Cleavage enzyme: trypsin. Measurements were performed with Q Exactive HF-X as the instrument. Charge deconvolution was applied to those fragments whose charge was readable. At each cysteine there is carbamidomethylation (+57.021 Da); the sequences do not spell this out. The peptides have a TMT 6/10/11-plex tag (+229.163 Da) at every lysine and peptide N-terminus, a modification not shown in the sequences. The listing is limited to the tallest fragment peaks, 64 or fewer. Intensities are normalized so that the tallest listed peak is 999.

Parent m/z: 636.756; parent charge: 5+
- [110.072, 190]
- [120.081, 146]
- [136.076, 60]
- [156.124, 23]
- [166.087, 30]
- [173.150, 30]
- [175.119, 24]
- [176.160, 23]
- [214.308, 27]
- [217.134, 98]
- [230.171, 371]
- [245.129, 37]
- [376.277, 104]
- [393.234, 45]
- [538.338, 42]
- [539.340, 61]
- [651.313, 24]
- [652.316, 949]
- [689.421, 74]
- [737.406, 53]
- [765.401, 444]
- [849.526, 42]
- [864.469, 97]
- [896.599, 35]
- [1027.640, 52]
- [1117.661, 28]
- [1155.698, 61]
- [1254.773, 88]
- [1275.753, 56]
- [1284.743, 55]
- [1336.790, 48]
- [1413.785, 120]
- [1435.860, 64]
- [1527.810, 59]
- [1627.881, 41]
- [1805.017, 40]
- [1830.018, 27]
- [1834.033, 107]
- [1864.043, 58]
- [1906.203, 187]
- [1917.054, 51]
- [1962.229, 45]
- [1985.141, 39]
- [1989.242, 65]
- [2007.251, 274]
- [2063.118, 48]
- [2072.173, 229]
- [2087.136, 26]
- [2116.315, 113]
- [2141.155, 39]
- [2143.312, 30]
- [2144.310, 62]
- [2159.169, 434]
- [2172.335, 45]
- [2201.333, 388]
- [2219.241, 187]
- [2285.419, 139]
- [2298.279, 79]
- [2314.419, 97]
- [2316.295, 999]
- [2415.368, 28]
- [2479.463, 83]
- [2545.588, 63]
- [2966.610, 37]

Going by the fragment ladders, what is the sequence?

With a charge of 5+, the precursor at m/z 636.756 amounts to 3178.744 Da as a neutral molecule.

y ladder as read from the C-terminus, with water plus a proton (19.018) as the base:
y1 376.277: +357.259 = K(+229.16)
y2 539.340: +163.063 = Y
y3 896.599: +357.259 = K(+229.16)
y4 1027.640: +131.041 = M
y5 1155.698: +128.058 = Q
y6 1284.743: +129.045 = E
y7 1413.785: +129.042 = E
y9 1627.881: +214.096 = a gap that may be D + V (this step gives no order)
y10 1985.141: +357.260 = K(+229.16)
y11 2072.173: +87.032 = S
y12 2219.241: +147.068 = F
y13 2316.295: +97.054 = P
y14 2415.368: +99.073 = V
From the final y ion to the whole peptide (MH+): 764.38 = a gap, not read here

b series, reading in from the N-terminus, initial value a proton (1.007):
b1 393.234: +392.227 = Y with the terminal +229.16
b? 652.316: +259.082 = a gap that may be C(+57.02) + V, or M + Q (this step gives no order)
b? 765.401: +113.085 = L/I
b? 864.469: +99.068 = V

Together the steps give Y[gap 259.082]LVPFSK[gap 214.096]EEQMKYK, with each open stretch written as its mass. Leu and Ile weigh the same, so both are written L.

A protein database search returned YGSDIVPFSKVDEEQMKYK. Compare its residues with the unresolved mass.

259.082 Da is GSD, whose residues add up to 259.080.
214.096 Da is VD, whose residues add up to 214.095.
The peptide's calculated mass is 3178.740 Da.

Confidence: 0.99
Fragment matches:
immonium F: 120.081
immonium Y: 136.076
internal-PF-28: 217.134
intact tag: 230.171
internal-PF: 245.129
y1: 376.277
b1: 393.234
y2: 539.340
b4: 652.316
internal-PFSK: 689.421
a5: 737.406
b5: 765.401
b6: 864.469
y3: 896.599
y4: 1027.640
y5: 1155.698
y6: 1284.743
y7: 1413.785
y9: 1627.881
y10: 1985.141
y11: 2072.173
y12: 2219.241
y13-18: 2298.279
y13: 2316.295
y14: 2415.368